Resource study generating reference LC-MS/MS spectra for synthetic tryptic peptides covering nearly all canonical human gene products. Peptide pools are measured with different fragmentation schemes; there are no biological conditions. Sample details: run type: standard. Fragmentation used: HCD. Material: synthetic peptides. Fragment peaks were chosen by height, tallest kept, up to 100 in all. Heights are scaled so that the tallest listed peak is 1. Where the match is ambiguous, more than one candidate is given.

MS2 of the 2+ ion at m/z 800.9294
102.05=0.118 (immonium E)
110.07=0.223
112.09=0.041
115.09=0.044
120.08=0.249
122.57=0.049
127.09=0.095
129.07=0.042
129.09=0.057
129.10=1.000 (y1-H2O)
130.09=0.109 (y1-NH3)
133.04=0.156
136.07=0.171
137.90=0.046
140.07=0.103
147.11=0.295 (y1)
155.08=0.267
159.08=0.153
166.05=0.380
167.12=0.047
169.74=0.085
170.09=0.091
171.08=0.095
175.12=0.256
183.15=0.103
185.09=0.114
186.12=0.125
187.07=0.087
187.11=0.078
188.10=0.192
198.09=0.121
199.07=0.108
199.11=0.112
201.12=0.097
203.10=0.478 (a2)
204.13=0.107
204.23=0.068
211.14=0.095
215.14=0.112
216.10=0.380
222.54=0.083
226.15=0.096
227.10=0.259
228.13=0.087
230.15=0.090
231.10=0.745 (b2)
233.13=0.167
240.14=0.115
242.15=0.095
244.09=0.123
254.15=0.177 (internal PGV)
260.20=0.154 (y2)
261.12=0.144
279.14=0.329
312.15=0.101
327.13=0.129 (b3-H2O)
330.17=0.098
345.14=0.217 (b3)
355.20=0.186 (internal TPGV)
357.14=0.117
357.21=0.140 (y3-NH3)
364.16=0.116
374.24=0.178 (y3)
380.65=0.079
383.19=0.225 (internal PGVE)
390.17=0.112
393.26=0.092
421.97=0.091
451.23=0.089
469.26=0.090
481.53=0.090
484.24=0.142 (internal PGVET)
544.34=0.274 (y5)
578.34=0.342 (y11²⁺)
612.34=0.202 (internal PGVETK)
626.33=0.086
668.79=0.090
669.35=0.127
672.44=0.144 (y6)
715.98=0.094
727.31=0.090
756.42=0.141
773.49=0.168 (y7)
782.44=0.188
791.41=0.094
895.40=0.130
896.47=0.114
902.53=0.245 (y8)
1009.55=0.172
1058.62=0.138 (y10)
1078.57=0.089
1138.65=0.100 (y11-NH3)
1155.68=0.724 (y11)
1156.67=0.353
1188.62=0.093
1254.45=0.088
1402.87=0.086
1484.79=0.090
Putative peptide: TENTPGVETKGLNLK, probability 0.99
Molecular formula: C68H117N19O25
Explained intensity: 42%
Neutral mass: 1599.844 Da